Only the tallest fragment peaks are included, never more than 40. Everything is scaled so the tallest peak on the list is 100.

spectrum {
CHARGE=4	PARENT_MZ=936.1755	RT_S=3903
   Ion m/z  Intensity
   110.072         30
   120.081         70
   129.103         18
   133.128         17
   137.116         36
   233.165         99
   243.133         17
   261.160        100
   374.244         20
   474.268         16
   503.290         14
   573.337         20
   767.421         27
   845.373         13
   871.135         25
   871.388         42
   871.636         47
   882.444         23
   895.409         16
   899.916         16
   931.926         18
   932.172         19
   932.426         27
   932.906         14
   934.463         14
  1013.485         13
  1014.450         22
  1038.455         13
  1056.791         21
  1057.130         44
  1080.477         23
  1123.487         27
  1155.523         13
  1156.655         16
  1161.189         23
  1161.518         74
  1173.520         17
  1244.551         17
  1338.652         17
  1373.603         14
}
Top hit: FLLEAGADQEHKTDEMHTALMEAC(cam)MDGHVEVAR - high
Precursor mass error: +1.0 ppm
Intensity explained: 84%
Cleavages seen: 13 of 32
Neutral mass: 3740.673 Da
Peak labels: y4 474.268 | y5 573.337 | y7 767.421 | y8 882.444 | y9 1013.485 | y10 1173.520 | y11 1244.551 | y12 1373.603 | y16++ 895.409 | y28+++ 1056.791 | y29+++ 1080.477 | y30+++ 1123.487 | y31+++ 1161.189 | y31++++ 871.135 | b2 261.160 | b3 374.244 | b4 503.290 | b28+++ 1057.130 | y10-H2O 1155.523 | b16-NH3++ 899.916 | a2 233.165 | precursor-NH3++++ 931.926 | int. LE 243.133 | H immonium 110.072 | F immonium 120.081 | y31++++ M+1 871.388 | y31++++ M+2 871.636 | precursor-NH3++++ M+1 932.172 | precursor-NH3++++ M+2 932.426 | y31+++ M+1 1161.518

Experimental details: The material is from Homo sapiens. The protease used was trypsin. Fragmentation by HCD.